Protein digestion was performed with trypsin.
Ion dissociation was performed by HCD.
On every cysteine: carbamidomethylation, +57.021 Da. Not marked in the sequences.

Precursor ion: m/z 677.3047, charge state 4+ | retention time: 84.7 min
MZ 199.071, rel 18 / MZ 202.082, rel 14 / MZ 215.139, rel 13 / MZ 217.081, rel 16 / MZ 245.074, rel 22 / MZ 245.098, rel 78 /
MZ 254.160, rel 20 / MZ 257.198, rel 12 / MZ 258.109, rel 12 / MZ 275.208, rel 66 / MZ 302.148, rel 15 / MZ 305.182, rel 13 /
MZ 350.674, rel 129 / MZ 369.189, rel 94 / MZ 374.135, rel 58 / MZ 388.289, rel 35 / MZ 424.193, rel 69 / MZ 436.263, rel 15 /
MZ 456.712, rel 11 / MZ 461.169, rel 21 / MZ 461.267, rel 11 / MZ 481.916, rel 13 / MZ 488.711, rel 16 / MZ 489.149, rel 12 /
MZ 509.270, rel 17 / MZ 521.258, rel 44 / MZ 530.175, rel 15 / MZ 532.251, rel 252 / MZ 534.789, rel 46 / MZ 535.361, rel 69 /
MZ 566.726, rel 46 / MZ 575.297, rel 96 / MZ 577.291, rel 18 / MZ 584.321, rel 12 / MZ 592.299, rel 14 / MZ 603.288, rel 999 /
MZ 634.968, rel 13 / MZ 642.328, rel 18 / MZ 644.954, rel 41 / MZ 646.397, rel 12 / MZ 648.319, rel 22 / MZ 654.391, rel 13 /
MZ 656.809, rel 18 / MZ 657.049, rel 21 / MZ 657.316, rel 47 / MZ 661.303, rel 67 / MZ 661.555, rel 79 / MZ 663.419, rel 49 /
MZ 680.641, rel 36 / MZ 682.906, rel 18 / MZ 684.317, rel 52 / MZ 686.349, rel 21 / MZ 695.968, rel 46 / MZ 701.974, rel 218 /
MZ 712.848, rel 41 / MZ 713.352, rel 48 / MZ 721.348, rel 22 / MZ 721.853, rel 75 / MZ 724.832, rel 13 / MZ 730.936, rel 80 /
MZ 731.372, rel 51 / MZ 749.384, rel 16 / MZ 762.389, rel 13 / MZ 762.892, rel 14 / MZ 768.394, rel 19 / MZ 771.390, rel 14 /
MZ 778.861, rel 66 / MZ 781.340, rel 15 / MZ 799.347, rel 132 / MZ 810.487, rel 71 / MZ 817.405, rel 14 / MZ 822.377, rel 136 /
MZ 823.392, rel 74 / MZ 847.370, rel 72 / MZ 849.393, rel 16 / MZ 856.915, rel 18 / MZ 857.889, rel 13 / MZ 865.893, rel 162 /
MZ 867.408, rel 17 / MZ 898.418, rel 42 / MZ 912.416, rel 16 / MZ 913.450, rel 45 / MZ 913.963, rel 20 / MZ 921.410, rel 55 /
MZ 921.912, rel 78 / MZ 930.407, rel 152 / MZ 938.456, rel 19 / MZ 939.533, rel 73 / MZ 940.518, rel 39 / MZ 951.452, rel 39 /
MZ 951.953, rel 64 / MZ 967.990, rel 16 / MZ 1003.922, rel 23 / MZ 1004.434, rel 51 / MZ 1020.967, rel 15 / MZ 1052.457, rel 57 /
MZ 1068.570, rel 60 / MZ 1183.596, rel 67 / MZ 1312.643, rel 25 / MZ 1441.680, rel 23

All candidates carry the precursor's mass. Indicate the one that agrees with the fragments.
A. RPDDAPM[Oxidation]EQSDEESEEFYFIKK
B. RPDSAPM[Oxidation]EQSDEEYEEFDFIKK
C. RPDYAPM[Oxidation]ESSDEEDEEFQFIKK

C fits best. b and y ions that find a matching peak: 6 for A, 5 for B and 29 for C.

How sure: 0.99
Peak assignments:
* 199.071 = int ES-18
* 217.081 = int ES
* 245.074 = int DE
* 245.098 = int PM[Oxidation]
* 254.160 = b(2)
* 257.198 = y(2)-18
* 275.208 = y(2)
* 302.148 = b(5)^2
* 350.674 = b(6)^2
* 369.189 = b(3)
* 374.135 = int PM[Oxidation]E
* 388.289 = y(3)
* 424.193 = b(7)^2
* 461.169 = int PM[Oxidation]ES
* 461.267 = y(7)-18^2
* 488.711 = b(8)^2
* 489.149 = int DEED
* 532.251 = b(4)
* 534.789 = y(8)^2
* 535.361 = y(4)
* 575.297 = a(5)
* 592.299 = y(9)^2
* 603.288 = b(5)
* 646.397 = y(5)-17
* 648.319 = y(10)-17^2
* 661.303 = prec-64^4
* 661.555 = prec-64^4+i
* 663.419 = y(5)
* 701.974 = y(17)^3
* 721.348 = y(11)^2
* 778.861 = y(12)^2
* 810.487 = y(6)
* 822.377 = y(13)^2
* 847.370 = b(7)
* 865.893 = y(14)^2
* 912.416 = b(8)-64
* 921.410 = y(15)-18^2
* 921.912 = y(15)-17^2
* 930.407 = y(15)^2
* 939.533 = y(7)
* 1003.922 = y(16)^2
* 1052.457 = y(17)^2
* 1068.570 = y(8)
* 1183.596 = y(9)
* 1312.643 = y(10)
* 1441.680 = y(11)